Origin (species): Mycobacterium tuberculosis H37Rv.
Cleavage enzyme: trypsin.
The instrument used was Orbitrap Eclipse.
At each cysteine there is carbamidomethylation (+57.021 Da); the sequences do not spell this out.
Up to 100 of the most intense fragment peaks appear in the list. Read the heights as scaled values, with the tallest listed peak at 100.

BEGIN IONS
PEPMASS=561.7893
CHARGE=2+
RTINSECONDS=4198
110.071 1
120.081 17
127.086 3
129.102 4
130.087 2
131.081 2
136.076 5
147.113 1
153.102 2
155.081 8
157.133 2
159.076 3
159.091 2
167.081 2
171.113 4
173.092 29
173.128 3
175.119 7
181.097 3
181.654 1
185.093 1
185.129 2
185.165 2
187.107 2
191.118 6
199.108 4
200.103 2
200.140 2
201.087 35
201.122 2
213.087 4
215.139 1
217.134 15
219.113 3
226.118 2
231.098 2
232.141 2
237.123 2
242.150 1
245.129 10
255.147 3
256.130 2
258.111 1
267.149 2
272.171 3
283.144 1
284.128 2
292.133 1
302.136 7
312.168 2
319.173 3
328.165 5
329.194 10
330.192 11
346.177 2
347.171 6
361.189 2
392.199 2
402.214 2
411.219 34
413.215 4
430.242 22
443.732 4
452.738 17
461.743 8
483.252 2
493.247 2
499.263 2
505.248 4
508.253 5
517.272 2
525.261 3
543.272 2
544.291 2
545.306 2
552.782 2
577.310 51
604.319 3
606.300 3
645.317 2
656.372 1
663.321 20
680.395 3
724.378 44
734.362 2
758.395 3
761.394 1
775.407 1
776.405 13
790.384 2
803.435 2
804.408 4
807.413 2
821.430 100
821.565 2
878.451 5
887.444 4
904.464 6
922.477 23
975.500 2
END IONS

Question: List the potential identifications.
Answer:
* FAQLGTWSGR: 0.99

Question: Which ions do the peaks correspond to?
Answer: y1 +R 175.119; y2 +G 232.141; y3 +S 319.173; y4 +W 505.248; y5 +T 606.300; y6 +G 663.321; y7 +L 776.405; y8 +Q 904.464; y8++ 452.738; y9 +A 975.500; b2 +FA 219.113; b3 +Q 347.171; b5 +LG 517.272; b7 +TW 804.408; y6-H2O 645.317; y7-H2O 758.395; y8-NH3 887.444; y8-H2O++ 443.732; b5-H2O 499.263; a2 191.118; precursor-H2O++ 552.782; F immonium 120.081; W immonium 159.091
Likely interfering peptide: AETPFFTGPR (2+), giving b2 201.087; y2 272.171; b3 302.136; y3 329.194; y4 430.242; y5 577.310; y6 724.378; y7 821.430; y8 922.477